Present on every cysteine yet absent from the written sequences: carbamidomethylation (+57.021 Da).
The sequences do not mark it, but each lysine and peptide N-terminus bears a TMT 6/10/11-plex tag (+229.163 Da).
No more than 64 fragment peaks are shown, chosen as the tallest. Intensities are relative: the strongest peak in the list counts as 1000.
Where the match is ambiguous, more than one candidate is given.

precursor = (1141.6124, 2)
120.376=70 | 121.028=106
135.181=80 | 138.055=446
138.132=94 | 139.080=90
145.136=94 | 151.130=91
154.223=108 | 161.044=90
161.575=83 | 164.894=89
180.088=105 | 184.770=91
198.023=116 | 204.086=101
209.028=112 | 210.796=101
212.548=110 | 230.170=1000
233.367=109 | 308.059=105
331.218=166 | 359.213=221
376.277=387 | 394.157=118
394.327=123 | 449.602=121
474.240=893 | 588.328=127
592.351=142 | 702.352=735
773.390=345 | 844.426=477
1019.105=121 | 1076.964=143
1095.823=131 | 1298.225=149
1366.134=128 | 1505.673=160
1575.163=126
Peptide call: EDIDAAIETYNLLSEK (confidence 90%)
Modifications: only the fixed ones | Theoretical neutral mass: 2281.2095 Da | Precursor mass error: +0.3 ppm | Bonds covered: 7 of 15 | Source protein: Ribonucleoside-diphosphate reductase (Rrm1, A0A8I5Y915) | Neutral mass: 2281.210 Da | Order not fixed by the main ion series: I3-D4, I7-L13, S14-E15
Ion assignments:
230.170,cleaved tag
331.218,a1
359.213,b1
376.277,y1
474.240,b2
592.351,y3
702.352,b4
773.390,b5
844.426,b6

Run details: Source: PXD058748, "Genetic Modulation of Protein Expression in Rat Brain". Sampled organism(s): Rattus norvegicus. The sample was digested using trypsin. The mass spectrometer used was Orbitrap Fusion, with HCD as the fragmentation method.